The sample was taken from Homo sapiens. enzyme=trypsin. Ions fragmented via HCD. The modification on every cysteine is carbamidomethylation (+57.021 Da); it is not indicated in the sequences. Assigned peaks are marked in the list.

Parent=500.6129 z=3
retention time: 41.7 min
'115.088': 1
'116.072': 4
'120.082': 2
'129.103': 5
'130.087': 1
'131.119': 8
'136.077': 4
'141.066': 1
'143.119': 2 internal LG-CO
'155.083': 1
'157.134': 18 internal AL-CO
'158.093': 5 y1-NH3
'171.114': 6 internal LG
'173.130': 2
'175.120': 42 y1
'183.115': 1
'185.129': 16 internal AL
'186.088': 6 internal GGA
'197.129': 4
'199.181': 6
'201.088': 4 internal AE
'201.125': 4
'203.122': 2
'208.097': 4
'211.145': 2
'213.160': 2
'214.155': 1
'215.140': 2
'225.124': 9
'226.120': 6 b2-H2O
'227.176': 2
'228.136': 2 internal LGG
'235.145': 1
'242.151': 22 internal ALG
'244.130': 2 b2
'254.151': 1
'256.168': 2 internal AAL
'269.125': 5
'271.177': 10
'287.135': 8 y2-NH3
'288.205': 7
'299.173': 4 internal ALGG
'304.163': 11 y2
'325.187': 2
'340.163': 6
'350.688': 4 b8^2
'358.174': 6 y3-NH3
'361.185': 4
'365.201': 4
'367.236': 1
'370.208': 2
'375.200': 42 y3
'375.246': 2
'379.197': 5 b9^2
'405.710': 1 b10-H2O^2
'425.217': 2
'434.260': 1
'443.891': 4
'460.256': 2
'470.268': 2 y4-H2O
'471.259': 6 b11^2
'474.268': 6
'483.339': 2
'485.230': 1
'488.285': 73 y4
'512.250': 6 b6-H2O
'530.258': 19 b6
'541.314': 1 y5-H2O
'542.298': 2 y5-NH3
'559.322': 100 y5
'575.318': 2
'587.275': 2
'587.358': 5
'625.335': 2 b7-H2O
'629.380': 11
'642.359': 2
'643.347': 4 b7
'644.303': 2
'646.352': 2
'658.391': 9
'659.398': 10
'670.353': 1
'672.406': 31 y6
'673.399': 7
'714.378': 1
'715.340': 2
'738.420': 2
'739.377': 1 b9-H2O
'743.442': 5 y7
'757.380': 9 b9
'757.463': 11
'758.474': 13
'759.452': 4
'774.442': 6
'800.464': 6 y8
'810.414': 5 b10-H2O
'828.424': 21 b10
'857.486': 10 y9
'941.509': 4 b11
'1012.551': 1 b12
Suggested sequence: N[+0.9840]KGSAALGGALALAER
Match probability: 0.98
Mods: deamidation on N1; Formula: C63H110N20O22; Error: +4.3 ppm; Intensity explained: 70%; Organism: Homo sapiens; Neutral mass: 1498.817 Da